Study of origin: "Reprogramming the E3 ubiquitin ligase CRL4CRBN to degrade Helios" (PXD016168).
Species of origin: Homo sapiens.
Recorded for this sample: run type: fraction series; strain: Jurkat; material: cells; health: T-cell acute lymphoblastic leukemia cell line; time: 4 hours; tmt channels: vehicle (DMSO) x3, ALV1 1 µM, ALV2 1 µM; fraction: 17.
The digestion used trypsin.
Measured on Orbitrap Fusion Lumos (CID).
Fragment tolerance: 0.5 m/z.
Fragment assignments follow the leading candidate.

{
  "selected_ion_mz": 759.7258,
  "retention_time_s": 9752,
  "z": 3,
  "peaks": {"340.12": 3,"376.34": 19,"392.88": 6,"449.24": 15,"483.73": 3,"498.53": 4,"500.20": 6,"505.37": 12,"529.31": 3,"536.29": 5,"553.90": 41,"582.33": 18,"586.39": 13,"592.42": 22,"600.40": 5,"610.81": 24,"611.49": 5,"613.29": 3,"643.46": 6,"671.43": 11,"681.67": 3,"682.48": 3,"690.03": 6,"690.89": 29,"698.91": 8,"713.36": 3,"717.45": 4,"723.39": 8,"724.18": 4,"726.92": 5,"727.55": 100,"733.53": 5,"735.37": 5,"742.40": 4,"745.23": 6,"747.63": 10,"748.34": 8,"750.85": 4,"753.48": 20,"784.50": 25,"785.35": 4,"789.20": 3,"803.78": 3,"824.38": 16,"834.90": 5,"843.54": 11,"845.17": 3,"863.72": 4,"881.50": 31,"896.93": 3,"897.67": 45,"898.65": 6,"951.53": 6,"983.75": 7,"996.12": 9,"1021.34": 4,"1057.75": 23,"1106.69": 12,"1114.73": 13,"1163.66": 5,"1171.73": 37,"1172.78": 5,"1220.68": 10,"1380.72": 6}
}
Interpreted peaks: no ion series assigned
Peptide call: no confident match
Precursor neutral mass: 2276.156 Da